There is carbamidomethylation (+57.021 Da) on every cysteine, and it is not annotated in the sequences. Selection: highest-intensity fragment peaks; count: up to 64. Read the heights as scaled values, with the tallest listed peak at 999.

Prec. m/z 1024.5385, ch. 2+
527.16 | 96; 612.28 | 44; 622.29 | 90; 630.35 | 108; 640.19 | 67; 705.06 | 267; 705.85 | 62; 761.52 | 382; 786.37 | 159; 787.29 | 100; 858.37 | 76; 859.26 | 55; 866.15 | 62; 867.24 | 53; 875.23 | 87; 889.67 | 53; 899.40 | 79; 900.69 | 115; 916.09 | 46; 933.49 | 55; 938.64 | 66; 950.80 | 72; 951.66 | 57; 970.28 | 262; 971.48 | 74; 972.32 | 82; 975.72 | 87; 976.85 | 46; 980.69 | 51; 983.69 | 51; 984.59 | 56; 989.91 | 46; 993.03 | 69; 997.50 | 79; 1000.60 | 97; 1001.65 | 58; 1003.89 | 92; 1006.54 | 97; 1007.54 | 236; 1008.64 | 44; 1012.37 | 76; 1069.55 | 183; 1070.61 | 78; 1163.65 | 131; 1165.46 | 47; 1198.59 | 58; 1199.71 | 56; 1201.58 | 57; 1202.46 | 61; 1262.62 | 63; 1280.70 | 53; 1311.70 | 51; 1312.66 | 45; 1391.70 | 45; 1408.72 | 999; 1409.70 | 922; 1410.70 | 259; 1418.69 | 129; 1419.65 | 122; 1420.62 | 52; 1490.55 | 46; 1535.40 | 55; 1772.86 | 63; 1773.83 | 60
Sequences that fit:
1. FTYDIPLEVAIRPAGEEK 0.99
Modified residues: none; Precursor error: -0.1 ppm; Matched intensity: 57%; Backbone bonds with an ion: 10 of 17; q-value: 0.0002; Protein's organism: Ceratopteris richardii; Observed mass: 2047.062 Da; Stretches of unproven order: F1-T2, Y3-D4, V9-A10, P13-E16, E17-K18
Fragment assignments:
1408.72 y13+
1409.70 y13+ M+1
761.52 y14++
705.06 y13++
1069.55 y10+
786.37 y7+
1418.69 b12+
1419.65 b12+ M+1
900.69 y16++
630.35 y6+
787.29 y7+ M+1
527.16 b4+
622.29 b5-H2O+
899.40 y8+
1070.61 y10+ M+1
640.19 b5+
1262.62 b11+
1772.86 b16+
1773.83 b16+ M+1
1198.59 y11+
1311.70 y12+
1312.66 y12+ M+1
1391.70 y13-NH3+

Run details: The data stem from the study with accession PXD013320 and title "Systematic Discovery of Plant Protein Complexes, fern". Sampled organism(s): Ceratopteris richardii. Proteolytic enzyme: trypsin. Mass spectrometer used: Orbitrap Fusion. The fragment scans are low resolution (about ±0.5 m/z).